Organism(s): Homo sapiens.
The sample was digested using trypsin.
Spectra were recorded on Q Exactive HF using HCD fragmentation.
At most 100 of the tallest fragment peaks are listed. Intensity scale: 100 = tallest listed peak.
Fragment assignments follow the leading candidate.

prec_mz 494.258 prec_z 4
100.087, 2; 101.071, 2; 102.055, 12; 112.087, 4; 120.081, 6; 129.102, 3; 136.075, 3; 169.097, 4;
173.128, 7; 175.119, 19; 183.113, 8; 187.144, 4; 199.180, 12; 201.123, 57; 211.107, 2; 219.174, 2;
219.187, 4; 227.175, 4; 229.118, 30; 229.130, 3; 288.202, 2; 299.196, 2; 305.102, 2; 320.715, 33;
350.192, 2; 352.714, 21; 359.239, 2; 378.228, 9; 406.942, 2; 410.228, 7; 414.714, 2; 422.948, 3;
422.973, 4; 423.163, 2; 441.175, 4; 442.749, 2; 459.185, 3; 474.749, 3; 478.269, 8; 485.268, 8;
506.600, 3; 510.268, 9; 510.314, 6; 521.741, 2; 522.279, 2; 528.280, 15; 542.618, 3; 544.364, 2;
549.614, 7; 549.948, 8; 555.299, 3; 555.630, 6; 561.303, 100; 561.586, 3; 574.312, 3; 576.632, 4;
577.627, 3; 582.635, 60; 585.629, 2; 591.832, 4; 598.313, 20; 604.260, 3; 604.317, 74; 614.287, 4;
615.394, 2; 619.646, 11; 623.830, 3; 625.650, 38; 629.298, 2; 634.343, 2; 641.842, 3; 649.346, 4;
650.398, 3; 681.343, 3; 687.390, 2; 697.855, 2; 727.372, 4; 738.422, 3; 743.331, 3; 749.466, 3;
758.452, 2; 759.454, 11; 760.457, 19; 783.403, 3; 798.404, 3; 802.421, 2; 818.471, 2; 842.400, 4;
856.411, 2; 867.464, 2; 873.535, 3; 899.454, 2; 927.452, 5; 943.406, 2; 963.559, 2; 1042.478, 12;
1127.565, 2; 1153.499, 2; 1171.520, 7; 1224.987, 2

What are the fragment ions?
{"582.635": "y14(3+)", "201.123": "a2", "625.650": "y15(3+)", "320.715": "y5-CH4SO(2+)", "229.118": "b2", "352.714": "y5(2+)", "175.119": "y1", "102.055": "immonium E", "510.268": "y8(2+)", "378.228": "y6-CH4SO(2+)", "478.269": "y8-CH4SO(2+)", "549.948": "y13(3+)+i", "410.228": "y6(2+)", "549.614": "y13(3+)", "842.400": "b7", "591.832": "y10-CH4SO(2+)", "112.087": "immonium R-NH3", "649.346": "y11-CH4SO(2+)", "623.830": "y10(2+)", "574.312": "y4-NH3", "506.600": "y12(3+)", "474.749": "y7(2+)", "681.343": "y11(2+)", "288.202": "y2", "442.749": "y7-CH4SO(2+)", "802.421": "y6-NH3", "211.107": "b2-H2O", "687.390": "y5-NH3"}

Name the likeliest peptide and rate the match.
VEVERDNLAEDIM[+15.9949]RLR
Reliability: near certain

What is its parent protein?
Vimentin (VIM, P08670), residues 171 to 186.